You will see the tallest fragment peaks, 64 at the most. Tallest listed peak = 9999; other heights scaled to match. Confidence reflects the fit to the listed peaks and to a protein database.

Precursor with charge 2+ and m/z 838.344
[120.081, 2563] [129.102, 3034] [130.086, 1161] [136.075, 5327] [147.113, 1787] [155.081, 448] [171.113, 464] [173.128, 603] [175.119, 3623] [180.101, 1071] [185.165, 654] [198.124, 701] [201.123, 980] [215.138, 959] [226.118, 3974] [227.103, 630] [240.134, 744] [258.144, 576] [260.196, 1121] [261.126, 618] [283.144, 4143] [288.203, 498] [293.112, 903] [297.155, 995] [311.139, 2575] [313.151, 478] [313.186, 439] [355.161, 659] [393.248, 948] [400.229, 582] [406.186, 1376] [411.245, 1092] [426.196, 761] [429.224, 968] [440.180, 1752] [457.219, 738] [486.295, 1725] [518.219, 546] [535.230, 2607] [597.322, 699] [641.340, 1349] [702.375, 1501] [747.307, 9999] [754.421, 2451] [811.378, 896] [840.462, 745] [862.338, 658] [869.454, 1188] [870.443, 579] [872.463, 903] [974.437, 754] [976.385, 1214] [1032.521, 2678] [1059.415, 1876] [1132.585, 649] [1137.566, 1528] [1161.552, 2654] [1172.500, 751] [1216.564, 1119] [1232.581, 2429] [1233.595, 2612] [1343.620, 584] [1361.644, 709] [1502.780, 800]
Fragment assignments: 747.307: y6, 136.075: immonium Y, 283.144: a2, 175.119: y1, 535.230: y4, 311.139: b2, 120.081: immonium F, 1059.415: y9-CH4SO, 440.180: b3, 406.186: y3, 976.385: y8, 1172.500: y10-CH4SO, 862.338: y7
Peptide candidates: {"FYEIM(+15.99)NDPDEAC(+57.02)R": "secure"}
Intensity explained: 40% | Protein: 14-3-3 epsilon (Q9U491) | Residues: 181-193 | Precursor neutral mass: 1674.673 Da | Order not fixed by the main ion series: F1-Y2, I4-M5, P8-D9, A11-C12

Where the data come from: The sample material stems from Schistosoma mansoni. The study maps the proteins of the esophagus and gut of adult Schistosoma mansoni to find vaccine candidates targeted by protective immunity. Dissected esophageal fragments and male heads were compared by shotgun proteomics with the posterior third of the male body, used as a reference proteome for relative quantification. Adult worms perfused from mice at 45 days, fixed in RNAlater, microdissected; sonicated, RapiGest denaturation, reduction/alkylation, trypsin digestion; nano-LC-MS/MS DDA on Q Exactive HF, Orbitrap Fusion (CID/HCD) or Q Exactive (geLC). Recorded for this sample: material: male posterior third (back end); time: adult, 45 days after mouse infection; sex: male. The protein sample was treated with trypsin for digestion.